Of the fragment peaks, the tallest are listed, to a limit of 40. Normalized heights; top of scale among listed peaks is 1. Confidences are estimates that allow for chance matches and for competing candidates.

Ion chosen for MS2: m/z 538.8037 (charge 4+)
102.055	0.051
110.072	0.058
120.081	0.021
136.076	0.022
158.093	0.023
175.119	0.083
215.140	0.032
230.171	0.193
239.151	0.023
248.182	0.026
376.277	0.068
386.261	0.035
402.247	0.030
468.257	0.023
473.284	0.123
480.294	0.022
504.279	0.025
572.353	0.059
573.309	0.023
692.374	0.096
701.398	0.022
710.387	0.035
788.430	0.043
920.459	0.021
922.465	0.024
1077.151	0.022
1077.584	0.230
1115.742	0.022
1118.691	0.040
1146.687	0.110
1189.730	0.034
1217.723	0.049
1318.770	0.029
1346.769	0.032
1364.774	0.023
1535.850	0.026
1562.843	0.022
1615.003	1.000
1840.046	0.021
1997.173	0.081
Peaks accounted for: {"102.055": "a1", "158.093": "y1-NH3", "175.119": "y1", "215.140": "a2", "230.171": "cleaved tag", "402.247": "y3", "468.257": "VRPD internal", "473.284": "y4", "480.294": "b4-H2O", "572.353": "y5", "692.374": "b6-H2O", "701.398": "y6", "710.387": "b6", "788.430": "y7", "1146.687": "b8-H2O", "1217.723": "b9-H2O", "1346.769": "b10-H2O", "1364.774": "b10", "1562.843": "b12-H2O"}
Rank 1: EIVRPDPK[TMT6plex]AESEVANLR
ID confidence: 90%
Calculated monoisotopic mass: 2151.1851 Da
Protein: Periplakin (PPL, O60437)
Residues: 1176-1192
Neutral mass: 2151.186 Da

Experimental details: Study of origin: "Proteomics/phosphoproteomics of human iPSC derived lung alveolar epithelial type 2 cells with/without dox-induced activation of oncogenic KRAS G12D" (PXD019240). The sample comes from Homo sapiens. Experimental condition: strain: iPSC line with NKX2-1 GFP and SFTPC tdTomato reporters; material: iPSC-derived alveolar epithelial type 2 cells; genotype: doxycycline-inducible KRAS G12D in AAVS1; extract: whole proteome; tmt mix: doxycycline vs vehicle. The protein sample was treated with trypsin for digestion. Run on Q Exactive HF-X. Processing: isotope clusters collapsed and converted to charge 1; other peaks left as measured.